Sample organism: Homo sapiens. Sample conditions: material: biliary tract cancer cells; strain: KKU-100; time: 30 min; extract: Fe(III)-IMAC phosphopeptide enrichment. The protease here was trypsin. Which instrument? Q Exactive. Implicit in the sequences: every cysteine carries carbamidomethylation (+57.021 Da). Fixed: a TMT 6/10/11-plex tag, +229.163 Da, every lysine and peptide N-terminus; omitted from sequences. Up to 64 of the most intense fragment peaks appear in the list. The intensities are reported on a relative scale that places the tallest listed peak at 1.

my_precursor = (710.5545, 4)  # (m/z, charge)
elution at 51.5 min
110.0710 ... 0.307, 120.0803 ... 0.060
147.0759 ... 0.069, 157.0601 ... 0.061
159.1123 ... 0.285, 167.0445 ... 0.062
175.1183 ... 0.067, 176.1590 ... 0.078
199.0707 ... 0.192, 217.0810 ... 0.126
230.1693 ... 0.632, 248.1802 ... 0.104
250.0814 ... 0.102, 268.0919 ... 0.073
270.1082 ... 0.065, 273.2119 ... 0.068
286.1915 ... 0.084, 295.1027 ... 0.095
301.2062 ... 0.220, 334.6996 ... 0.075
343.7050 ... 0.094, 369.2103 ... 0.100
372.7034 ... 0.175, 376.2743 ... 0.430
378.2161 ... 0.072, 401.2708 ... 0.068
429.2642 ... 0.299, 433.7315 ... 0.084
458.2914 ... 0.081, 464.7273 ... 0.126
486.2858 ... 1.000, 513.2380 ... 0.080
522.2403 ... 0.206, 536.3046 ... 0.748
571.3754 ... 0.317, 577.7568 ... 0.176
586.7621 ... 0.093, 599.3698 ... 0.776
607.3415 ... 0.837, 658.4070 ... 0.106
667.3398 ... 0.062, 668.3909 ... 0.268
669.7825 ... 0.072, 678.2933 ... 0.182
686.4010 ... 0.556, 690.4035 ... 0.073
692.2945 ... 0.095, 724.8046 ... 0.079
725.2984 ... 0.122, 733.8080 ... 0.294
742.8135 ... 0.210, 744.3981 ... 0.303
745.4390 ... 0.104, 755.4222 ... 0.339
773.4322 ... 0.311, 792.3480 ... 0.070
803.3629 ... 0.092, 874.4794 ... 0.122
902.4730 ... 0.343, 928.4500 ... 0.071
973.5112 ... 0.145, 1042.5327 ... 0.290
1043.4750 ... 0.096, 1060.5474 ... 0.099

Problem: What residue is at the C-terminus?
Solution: K, that is, lysine.

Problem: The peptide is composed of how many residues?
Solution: Its length is 21 residues.

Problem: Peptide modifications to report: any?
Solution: Yes, it is modified: phosphorylation on S12 and phosphorylation on S16.

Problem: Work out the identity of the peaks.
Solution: 486.29 (b3); 607.34 (y3); 599.37 (b4); 536.30 (y2); 230.17 (cleaved tag); 686.40 (b5); 376.27 (y1); 902.47 (b7); 755.42 (b6-H2O); 571.38 (a4); 773.43 (b6); 110.07 (H immonium); 744.40 (y4); 429.26 (b2); 1042.53 (b9-H2O); 668.39 (b5-H2O); 301.21 (b1); 522.24 (y7-H3PO4++); 199.07 (int(SE-H2O)); 372.70 (y4++); 973.51 (b8); 217.08 (int(SE)); 464.73 (y6-H3PO4++); 874.48 (a7); 658.41 (a5); 745.44 (a6); 1060.55 (b9); 1043.48 (y7-H3PO4); 586.76 (y8-H3PO4++); 458.29 (a3); 928.45 (y6-H3PO4); 401.27 (a2); 273.21 (a1)

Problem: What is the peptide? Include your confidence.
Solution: AQGLSSEASVES[Phospho]NEDS[Phospho]DHACK (prob. 90%); else AQGLSSEAS[Phospho]VESNEDS[Phospho]DHACK (prob. 10%)
Positional isomers that this scan does not fully resolve.